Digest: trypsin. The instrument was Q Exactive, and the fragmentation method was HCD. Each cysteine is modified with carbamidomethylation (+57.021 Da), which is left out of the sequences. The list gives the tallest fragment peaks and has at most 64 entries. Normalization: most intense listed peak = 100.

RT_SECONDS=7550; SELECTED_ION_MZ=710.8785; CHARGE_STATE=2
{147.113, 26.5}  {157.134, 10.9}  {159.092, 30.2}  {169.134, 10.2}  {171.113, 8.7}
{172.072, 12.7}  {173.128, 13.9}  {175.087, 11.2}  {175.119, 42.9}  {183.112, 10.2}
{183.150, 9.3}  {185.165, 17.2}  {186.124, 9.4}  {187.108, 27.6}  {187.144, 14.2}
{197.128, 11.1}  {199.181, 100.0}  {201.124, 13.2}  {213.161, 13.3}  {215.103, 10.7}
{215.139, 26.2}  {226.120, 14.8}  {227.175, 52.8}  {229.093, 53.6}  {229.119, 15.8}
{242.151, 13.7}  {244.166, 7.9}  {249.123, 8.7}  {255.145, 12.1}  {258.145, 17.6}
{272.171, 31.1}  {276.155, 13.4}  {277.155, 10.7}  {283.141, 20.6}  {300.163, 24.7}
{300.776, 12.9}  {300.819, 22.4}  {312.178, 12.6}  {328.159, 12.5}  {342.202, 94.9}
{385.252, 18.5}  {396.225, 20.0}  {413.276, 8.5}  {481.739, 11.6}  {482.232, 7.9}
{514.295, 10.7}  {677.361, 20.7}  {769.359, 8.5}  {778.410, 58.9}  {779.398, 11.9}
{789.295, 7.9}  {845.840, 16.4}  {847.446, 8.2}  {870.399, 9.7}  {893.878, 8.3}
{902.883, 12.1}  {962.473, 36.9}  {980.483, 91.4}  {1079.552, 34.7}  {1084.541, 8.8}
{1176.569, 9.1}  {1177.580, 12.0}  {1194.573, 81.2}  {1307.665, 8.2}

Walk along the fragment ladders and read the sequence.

The neutral mass is 1419.742 Da for the 2+ precursor at m/z 710.8785.

Here is the y series, read from the C-terminus and starting from water plus a proton (19.018):
y1 175.119: +156.101 = R
y2 272.171: +97.052 = P
y3 385.252: +113.081 = L/I
y4 514.295: +129.043 = E
y5 677.361: +163.066 = Y
y6 778.410: +101.049 = T
y(n) 980.483: +202.073 = a gap (could be A + M, or D + S, in either order)
y(n) 1079.552: +99.069 = V
y(n) 1194.573: +115.021 = D
y(n) 1307.665: +113.092 = L/I
MH+ - last y ion: 113.08 = L/I

Start at 1.007 (a proton) and follow the b series from the N-terminus:
b2 227.175: +226.168 = maybe L/I + L/I
b3 342.202: +115.027 = D

Sequence with mass gaps: LLDV(202.073 Da)TYELPR. Each L may be isoleucine.

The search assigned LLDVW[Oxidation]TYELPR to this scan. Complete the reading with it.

W[Oxidation] accounts for the 202.073 gap (calc. 202.074).
Total: 1419.740 Da calculated, 1419.742 Da from the precursor.

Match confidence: 0.90
Ion assignments: imm. W (159.092); y1 (175.119); internal DV-CO (187.108); a2 (199.181); internal LD-CO (201.124); internal DV (215.103); b2 (227.175); internal LD (229.119); y2-NH3 (255.145); y2 (272.171); b3 (342.202); y3 (385.252); y7-H2O(2+) (481.739); y7-NH3(2+) (482.232); y4 (514.295); y5 (677.361); y6 (778.410); y7-H2O (962.473); y7 (980.483); y8 (1079.552); y9-H2O (1176.569); y9-H2O+i (1177.580); y9 (1194.573); y10 (1307.665)